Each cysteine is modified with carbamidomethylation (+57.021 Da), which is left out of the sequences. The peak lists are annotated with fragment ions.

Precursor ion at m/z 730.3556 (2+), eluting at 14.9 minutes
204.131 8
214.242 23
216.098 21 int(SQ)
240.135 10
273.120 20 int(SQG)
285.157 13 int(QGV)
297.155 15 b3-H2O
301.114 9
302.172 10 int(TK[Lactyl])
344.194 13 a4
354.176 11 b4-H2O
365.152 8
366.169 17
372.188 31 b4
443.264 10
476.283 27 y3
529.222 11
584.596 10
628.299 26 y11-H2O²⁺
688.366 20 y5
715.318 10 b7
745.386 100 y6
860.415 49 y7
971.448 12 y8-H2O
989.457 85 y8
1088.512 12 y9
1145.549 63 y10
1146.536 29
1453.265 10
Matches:
#1 VSQGVEDGPDTK[Lactyl]R (confidence 0.75)
Neutral mass: 1458.697 Da

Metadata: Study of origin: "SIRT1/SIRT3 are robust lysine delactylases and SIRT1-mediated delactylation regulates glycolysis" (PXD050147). Sample from Homo sapiens. Sample conditions: strain: HepG2; material: cells; health: hepatoblastoma; genotype: SIRT1 knockout; extract: lysine lactylation peptide enrichment (pan anti-Kla). Proteolysis was carried out with trypsin. Instrument = Q Exactive HF; fragmentation = HCD.